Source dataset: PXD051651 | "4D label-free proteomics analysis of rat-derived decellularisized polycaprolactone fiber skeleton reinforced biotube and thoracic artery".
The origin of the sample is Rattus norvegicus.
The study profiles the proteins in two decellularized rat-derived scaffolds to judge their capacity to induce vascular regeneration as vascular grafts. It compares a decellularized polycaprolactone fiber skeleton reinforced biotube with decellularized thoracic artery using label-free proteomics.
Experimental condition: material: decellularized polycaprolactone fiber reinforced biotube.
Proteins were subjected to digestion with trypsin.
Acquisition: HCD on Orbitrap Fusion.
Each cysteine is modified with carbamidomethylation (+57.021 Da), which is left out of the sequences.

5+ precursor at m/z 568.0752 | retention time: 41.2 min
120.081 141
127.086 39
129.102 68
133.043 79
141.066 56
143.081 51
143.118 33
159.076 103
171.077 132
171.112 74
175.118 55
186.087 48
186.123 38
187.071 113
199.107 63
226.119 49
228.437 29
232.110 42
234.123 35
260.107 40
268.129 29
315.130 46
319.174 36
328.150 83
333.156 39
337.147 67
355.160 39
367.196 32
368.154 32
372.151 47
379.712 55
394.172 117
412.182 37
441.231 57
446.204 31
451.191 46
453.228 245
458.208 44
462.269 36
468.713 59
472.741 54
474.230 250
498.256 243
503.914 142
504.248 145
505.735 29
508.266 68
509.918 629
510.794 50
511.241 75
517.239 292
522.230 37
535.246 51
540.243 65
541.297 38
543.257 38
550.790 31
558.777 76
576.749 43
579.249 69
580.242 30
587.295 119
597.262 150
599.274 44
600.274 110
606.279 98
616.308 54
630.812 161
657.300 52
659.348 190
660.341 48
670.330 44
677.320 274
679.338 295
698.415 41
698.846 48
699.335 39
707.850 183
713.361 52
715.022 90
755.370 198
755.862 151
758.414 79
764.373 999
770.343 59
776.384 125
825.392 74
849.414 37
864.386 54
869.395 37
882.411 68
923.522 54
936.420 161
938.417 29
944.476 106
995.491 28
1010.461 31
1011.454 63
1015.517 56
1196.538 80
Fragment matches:
120.081 → F immonium
143.081 → internal-P[Oxidation]G-CO
143.118 → internal-GL-CO
159.076 → a2
171.077 → internal-P[Oxidation]G
171.112 → internal-GL
175.118 → y1
186.087 → internal-QG
186.123 → internal-GK
187.071 → b2
226.119 → internal-GPA
268.129 → internal-GPP[Oxidation]
315.130 → b3
333.156 → internal-GFQ
355.160 → internal-P[Oxidation]GPS
372.151 → b4
379.712 → y7++
412.182 → internal-EQGP
446.204 → internal-P[Oxidation]GFQ
451.191 → b5-H2O
453.228 → y14+++
472.741 → y9++
474.230 → y4
508.266 → y10++
509.918 → y16+++
522.230 → b6-H2O
540.243 → b6
543.257 → internal-PP[Oxidation]GFQ
579.249 → b7-H2O
580.242 → b7-NH3
587.295 → y12++
597.262 → b7
600.274 → internal-PP[Oxidation]GFQG
616.308 → internal-P[Oxidation]GFQGL
630.812 → y13++
659.348 → y6
670.330 → y14-H2O++
679.338 → y14++
698.846 → y15-H2O++
699.335 → y15-NH3++
707.850 → y15++
715.022 → y22+++
755.370 → y16-H2O++
755.862 → y16-NH3++
758.414 → y7
764.373 → y16++
864.386 → b10
944.476 → y9
1011.454 → b11
1015.517 → y10
1196.538 → b13
Proposed peptide: GEQGPAGPP[Oxidation]GFQGLP[Oxidation]GPSGTAGEVGKP[Oxidation]GER
Assignment confidence: moderate